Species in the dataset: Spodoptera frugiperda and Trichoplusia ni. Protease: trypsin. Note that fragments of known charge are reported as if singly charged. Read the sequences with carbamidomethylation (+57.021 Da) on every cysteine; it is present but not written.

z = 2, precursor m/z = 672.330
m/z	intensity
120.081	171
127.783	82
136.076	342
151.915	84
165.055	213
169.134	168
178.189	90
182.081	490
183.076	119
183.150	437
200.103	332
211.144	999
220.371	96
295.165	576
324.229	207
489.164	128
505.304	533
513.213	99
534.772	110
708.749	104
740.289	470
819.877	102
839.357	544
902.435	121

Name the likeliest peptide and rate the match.
* AQFDDYVPLLY (0.99)

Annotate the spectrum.
- 120.081: immonium F
- 136.076: immonium Y
- 182.081: y1
- 183.076: b2-17
- 183.150: internal-PL-28
- 200.103: b2
- 211.144: internal-PL
- 295.165: y2
- 324.229: internal-PLL
- 505.304: y4
- 740.289: b6
- 839.357: b7